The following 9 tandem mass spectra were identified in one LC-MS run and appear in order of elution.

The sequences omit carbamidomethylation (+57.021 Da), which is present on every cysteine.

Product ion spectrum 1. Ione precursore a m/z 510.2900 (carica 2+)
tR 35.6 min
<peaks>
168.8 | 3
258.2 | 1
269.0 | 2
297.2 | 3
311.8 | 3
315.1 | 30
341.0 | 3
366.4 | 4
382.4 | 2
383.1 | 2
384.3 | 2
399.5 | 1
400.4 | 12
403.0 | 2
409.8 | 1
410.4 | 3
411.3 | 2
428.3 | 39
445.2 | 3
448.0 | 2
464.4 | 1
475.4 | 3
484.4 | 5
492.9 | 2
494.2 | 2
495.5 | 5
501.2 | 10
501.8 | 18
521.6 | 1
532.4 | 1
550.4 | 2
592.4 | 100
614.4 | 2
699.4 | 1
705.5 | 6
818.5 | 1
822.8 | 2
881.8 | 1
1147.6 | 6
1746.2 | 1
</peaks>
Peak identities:
- y6+, 592.4
- y7+ +I, 705.5
- b3+ +SNL, 315.1
- b4+ +I, 428.3
- b3-H2O+, 297.2
- b4-H2O+, 410.4
- a4+, 400.4
- precursor-H2O++, 501.2
Suggested sequence: SNLIPPHGGK - 0.90
PTMs: none
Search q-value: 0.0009
Stretches of unproven order: S1-L3, P5-K10

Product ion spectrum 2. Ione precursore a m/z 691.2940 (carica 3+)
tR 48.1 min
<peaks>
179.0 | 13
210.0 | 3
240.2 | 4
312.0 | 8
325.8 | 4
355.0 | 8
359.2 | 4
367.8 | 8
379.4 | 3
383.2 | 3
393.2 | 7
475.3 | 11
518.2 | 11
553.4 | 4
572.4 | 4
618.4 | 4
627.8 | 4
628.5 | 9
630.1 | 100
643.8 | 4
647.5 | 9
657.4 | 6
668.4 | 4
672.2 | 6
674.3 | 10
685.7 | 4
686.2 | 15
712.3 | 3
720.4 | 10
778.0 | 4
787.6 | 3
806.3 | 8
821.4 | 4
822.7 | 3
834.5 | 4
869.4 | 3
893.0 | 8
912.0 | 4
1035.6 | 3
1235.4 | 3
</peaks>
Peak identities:
- y4+, 518.2
- y9+, 1035.6
- b15++, 778.0
- y6+ or b14++, 720.4
Suggested sequence: HNNPCGAAQSDSLSDAYHK - 0.90
PTMs: only the fixed ones
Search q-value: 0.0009
Stretches of unproven order: H1-S10, D11-D15, A16-K19

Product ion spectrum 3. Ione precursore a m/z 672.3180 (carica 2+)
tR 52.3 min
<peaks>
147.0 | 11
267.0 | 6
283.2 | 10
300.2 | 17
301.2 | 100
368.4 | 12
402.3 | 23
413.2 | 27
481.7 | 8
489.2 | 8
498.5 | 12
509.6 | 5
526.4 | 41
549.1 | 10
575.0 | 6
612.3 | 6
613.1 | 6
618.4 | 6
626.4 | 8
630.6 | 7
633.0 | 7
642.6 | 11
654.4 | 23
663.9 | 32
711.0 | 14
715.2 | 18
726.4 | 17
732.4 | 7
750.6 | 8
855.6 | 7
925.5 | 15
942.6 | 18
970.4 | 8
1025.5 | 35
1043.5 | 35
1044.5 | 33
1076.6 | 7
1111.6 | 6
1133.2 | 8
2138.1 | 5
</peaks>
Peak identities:
- y1+ +K, 147.0
- y3+ +PG, 301.2
- y4+ +T, 402.3
- y6+ +PI, 612.3
- y7+ +N, 726.4
- y8+ +E, 855.6
- y9+ +D, 970.4
- b4+, 489.2
- b5+ +E, 618.4
- b6+ +N, 732.4
- b8+ +PI, 942.6
- b9+ +T, 1043.5
- y3-H2O+, 283.2
- y10-H2O++, 526.4
- b6-NH3+, 715.2
- b8-NH3+, 925.5
- b9-H2O+, 1025.5
Suggested sequence: CNVDENPITPGK - 0.99
PTMs: only the fixed ones
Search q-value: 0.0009
Stretches of unproven order: C1-V3, P7-I8, P10-G11

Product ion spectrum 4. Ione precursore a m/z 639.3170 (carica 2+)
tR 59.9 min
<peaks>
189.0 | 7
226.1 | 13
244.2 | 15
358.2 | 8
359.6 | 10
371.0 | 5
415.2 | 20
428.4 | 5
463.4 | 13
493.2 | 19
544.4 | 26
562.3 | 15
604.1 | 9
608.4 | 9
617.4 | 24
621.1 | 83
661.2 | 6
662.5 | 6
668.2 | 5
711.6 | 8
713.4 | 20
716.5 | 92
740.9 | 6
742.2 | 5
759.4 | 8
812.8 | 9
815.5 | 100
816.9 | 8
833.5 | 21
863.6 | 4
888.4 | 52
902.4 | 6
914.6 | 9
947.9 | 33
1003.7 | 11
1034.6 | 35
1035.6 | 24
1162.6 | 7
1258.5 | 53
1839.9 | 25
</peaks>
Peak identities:
- y2+ +PK, 244.2
- y3+ +N, 358.2
- y4+ +G, 415.2
- y6+ +DS, 617.4
- y7+ +V, 716.5
- y8+ +V, 815.5
- y9+ +V, 914.6
- y10++ +A, 493.2
- b4+, 463.4
- b5+ +V, 562.3
- b8+ +VDS, 863.6
- b10+ +GN, 1034.6
- y2-H2O+, 226.1
- b5-H2O+, 544.4
- b7-NH3+, 759.4
- b9-H2O+, 902.4
- b10+ M+1, 1035.6
Suggested sequence: EYAVVVDSGNPK - 0.99
PTMs: none
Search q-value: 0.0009
Stretches of unproven order: E1-Y2, D7-S8, P11-K12

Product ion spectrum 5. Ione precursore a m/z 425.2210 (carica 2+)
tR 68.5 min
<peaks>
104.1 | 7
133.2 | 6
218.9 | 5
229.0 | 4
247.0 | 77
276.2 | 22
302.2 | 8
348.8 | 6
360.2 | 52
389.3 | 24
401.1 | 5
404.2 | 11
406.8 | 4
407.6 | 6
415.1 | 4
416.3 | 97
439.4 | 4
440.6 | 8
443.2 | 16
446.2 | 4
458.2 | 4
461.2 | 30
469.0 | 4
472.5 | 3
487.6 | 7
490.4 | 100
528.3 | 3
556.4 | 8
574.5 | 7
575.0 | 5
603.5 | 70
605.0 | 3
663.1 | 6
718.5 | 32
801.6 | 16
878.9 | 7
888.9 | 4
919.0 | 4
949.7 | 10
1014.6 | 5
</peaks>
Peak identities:
- y2+ +TR, 276.2
- y3+ +L, 389.3
- y4+ +T, 490.4
- y5+ +I, 603.5
- y5++, 302.2
- y6+ +D, 718.5
- b2+ +MD, 247.0
- b3+ +I, 360.2
- b4+ +T, 461.2
- b5+ +L, 574.5
- b2-H2O+, 229.0
- b4-H2O+, 443.2
- b5-H2O+, 556.4
- precursor-H2O++, 416.3
Suggested sequence: MDITLTR - 0.99
PTMs: none
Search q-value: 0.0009
Stretches of unproven order: T6-R7

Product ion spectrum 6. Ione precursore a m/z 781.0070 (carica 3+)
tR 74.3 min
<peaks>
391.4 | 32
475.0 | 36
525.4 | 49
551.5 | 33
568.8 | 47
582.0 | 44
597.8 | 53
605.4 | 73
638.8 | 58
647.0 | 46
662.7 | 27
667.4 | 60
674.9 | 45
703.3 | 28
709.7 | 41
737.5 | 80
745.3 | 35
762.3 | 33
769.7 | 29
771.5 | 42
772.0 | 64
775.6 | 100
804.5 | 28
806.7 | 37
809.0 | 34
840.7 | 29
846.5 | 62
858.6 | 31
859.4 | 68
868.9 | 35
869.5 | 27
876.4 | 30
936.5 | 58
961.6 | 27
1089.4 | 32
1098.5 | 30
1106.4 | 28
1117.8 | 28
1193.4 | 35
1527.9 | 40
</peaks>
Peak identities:
- y5+, 605.4
- y6+ +G, 662.7
- y8+ +NC, 936.5
- y9++ +I, 525.4
- y20++, 1106.4
- b10++, 568.8
- b11+ +G, 1193.4
- b12++ +V, 647.0
- b13++ +I, 703.3
- b15++ +NC, 840.7
- b16++ +G, 868.9
- y7-H2O+, 804.5
Suggested sequence: EHNYCCSAGGGVINCGPPYTK - 0.90
PTMs: only the fixed ones
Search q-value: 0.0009
Stretches of unproven order: H2-G10, N14-C15, P17-K21

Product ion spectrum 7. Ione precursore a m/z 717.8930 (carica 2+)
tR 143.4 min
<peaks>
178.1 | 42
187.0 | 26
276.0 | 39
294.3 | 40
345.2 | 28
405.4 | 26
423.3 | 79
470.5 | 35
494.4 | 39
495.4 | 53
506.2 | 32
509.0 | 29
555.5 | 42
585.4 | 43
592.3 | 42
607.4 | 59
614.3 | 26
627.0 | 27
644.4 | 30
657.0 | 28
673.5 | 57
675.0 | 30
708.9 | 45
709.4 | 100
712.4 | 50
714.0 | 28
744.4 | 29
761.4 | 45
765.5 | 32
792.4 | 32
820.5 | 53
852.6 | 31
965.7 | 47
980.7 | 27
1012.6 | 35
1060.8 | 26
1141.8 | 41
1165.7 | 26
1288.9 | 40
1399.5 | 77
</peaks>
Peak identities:
- y2+ +FK, 294.3
- y3+ +E, 423.3
- y4+ +A, 494.4
- y5+ +I, 607.4
- y7+ +SA, 765.5
- y8+ +S, 852.6
- y9+ +I, 965.7
- b4+, 470.5
- b10+, 1012.6
- b11+ +E, 1141.8
- b12+ +F, 1288.9
- y3-H2O+, 405.4
- y10-H2O+, 1060.8
- precursor-H2O++, 709.4
Suggested sequence: INEIISSAIAEFK - 0.99
PTMs: none
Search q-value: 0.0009
Stretches of unproven order: I1-I4, S7-A8

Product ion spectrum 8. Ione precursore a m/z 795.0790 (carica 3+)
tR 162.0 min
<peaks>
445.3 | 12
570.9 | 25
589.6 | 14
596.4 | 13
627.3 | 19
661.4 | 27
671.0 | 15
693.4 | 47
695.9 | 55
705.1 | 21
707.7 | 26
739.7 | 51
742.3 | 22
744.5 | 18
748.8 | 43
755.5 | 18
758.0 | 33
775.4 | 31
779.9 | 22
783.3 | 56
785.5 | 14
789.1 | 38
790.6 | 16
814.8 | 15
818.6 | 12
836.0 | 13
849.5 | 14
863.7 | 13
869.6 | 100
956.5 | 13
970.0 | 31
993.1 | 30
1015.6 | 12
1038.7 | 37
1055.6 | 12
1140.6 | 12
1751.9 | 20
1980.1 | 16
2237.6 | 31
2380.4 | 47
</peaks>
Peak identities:
- y4+, 445.3
- y8+, 869.6
- y9+ +S, 956.5
- y14++, 707.7
- y21+++, 695.9
- b13+, 1140.6
- b13++, 570.9
- b14++ +I, 627.3
- b15++ +S, 671.0
- b17++ +SS, 758.0
- b21++, 970.0
- y7-NH3+, 755.5
- precursor-H2O+++, 789.1
Suggested sequence: GIGAAAMGFGHAVISSSPIDVNLAK - 0.90
PTMs: none
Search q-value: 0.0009
Stretches of unproven order: G1-A4, A5-H11, A12-V13, P18-V21, N22-K25

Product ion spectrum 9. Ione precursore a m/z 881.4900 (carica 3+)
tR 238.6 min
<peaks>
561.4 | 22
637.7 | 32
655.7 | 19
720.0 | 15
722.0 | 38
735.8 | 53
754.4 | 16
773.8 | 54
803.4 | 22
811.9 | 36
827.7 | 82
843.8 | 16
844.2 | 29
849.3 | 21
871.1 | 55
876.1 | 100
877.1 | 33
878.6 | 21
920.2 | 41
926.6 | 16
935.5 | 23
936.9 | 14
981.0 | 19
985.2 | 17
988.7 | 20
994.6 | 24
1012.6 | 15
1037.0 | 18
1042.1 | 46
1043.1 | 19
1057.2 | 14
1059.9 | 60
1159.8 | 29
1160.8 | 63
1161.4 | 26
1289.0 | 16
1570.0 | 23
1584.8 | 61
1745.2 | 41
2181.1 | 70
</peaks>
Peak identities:
- y9+, 988.7
- y10+ +A, 1059.9
- y12++ +HI, 655.7
- y18++, 920.2
- y19++ +E, 985.2
- y21+ +VL, 2181.1
- y22++ +H, 1159.8
- y22+++, 773.8
- y24+++ +PI, 843.8
- b5+, 561.4
- b7+ +LE, 803.4
- b14++, 735.8
- b16++ +IA, 827.7
- b17++ +T, 878.6
- b20++ +IPF, 1057.2
Suggested sequence: NPIHVLESALMGAHIATIPFNVLGK - 0.99
PTMs: none
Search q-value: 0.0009
Stretches of unproven order: P2-I3, S8-A13, I18-F20, N21-K25

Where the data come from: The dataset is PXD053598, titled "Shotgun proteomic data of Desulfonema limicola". Organism of origin: Desulfonema limicola str. Jadebusen. Experimental condition: strain: Jadebusen; material: cells; extract: whole-cell urea/thiourea lysate, tryptic in-solution digest (shotgun). The protease used was trypsin. Run on Bruker Daltonics amaZon series. Fragment m/z values are accurate only to about 0.5.